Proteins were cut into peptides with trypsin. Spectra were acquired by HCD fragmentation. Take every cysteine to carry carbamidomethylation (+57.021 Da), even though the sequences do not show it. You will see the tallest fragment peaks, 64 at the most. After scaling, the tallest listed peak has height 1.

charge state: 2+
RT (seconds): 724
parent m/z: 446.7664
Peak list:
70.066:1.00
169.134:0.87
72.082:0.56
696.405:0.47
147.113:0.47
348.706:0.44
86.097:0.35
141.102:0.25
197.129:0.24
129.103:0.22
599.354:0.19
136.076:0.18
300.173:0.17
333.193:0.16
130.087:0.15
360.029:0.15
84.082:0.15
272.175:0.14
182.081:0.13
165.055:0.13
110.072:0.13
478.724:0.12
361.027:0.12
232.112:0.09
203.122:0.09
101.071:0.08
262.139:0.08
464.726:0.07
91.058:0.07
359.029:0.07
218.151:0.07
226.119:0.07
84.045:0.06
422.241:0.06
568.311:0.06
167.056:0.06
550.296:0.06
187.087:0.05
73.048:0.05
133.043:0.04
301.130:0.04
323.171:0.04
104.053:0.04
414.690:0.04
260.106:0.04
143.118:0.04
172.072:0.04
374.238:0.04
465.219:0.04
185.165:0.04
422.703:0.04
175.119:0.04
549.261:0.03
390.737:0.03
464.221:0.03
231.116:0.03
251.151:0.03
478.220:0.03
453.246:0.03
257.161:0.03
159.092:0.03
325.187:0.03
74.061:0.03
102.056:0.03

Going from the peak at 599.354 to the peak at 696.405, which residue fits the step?
Gap 97.051: proline (P), residue mass 97.053.

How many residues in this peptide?
8 residues.

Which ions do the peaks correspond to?
Imm-P 70.066; Imm-V 72.082; Imm-Q-17 84.045; Imm-K-17 84.082; Imm-Q 101.071; y_1-18 129.103; y_1-17 130.087; y_1 147.113; a_2 169.134; b_2 197.129; internal-PQ 226.119; y_2-18 257.161; internal-PPQ 323.171; internal-PQV 325.187; y_6(2+) 348.706; y_3 374.238; internal-VPPQ 422.241; internal-PQVQ 453.246; internal-PPQVQ 550.296; y_5 599.354; y_6 696.405

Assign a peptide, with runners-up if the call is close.
1. PVPPQVQK (fairly confident, 90%)

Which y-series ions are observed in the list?
y1, y3, y5 and y6.

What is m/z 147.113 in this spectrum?
It is y_1 at m/z 147.113: the last residue (K), charge 1+.

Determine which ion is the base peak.
m/z 70.066 is identified as Imm-P, representing the immonium ion of proline.